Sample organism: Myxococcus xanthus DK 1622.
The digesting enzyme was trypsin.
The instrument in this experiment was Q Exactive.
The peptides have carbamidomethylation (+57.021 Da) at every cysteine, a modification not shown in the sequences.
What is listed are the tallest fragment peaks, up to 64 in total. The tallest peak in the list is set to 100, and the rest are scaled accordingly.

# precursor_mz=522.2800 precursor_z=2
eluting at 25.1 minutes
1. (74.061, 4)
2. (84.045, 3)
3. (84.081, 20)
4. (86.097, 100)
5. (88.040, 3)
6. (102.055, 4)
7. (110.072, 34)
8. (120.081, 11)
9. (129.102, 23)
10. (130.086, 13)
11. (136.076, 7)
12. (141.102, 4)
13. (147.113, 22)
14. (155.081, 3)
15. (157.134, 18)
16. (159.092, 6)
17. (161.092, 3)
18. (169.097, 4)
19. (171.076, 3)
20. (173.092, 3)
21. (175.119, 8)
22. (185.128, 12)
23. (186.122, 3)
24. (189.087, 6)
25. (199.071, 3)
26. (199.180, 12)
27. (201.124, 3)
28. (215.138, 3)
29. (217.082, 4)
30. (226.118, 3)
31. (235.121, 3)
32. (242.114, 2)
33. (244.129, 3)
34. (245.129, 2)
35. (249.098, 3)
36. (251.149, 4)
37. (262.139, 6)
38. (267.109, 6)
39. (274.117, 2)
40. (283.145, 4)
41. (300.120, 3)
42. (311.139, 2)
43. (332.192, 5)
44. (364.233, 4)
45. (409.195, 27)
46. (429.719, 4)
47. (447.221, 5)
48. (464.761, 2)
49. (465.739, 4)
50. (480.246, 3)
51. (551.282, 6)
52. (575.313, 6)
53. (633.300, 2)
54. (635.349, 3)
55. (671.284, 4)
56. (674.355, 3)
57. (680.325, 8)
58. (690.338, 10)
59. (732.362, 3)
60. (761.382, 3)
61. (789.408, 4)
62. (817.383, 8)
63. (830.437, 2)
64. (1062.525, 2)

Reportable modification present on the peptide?
No, none.

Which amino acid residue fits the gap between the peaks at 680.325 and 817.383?
Taking the difference yields 137.058, in agreement with histidine (H), residue mass 137.059.

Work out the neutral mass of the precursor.
The value is 1042.545 Da, the product of (m/z − 1.00728) and 2.

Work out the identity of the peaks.
y1 147.113; y2 262.139; y4 480.246; y5 551.282; y6 680.325; y7 817.383; y7²⁺ 409.195; y8²⁺ 465.739; b3 364.233; b6 635.349; y1-H2O 129.102; y1-NH3 130.086; y2-H2O 244.129; a2 199.180; int(HE-H2O) 249.098; int(LH) 251.149; int(HE) 267.109; imm E-H2O 84.045; imm K-NH3 84.081; imm L/I 86.097; imm D 88.040; imm E 102.055; imm H 110.072; imm F 120.081

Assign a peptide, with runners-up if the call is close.
LLHEAAFDK
Assignment confidence: high